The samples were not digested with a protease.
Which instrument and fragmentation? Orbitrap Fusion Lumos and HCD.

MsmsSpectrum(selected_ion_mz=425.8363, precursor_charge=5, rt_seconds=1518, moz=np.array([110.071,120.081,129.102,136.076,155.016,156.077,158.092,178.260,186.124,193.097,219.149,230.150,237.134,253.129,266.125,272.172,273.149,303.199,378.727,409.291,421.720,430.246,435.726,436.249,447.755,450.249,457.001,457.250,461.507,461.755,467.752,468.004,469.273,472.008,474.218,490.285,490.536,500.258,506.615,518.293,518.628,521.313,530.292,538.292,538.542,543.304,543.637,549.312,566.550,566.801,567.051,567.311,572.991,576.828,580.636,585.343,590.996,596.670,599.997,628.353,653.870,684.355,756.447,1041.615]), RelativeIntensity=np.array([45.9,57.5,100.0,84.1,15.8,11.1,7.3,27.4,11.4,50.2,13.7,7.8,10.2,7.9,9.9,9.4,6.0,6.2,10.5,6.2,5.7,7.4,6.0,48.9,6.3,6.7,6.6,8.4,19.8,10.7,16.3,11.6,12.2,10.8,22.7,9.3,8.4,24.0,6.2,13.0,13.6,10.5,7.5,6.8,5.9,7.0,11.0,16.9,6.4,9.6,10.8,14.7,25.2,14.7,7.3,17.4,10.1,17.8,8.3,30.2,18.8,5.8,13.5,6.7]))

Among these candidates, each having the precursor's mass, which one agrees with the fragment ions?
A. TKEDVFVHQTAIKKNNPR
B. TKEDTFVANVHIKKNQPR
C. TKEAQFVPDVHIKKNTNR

Choice A (TKEDVFVHQTAIKKNNPR).

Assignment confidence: very high, 99%
Fragment ions:
- 110.071: imm. H
- 120.081: imm. F
- 158.092: y1-NH3
- 230.150: b2
- 272.172: y2
- 378.727: y6++
- 436.249: y11+++
- 469.273: y12+++
- 474.218: b4
- 500.258: y4
- 518.293: y13+++
- 518.628: y13+++ 13C
- 521.313: y9++
- 576.828: y10-NH3++
- 585.343: y10++
- 628.353: y5
- 653.870: y11++
- 756.447: y6
- 1041.615: y9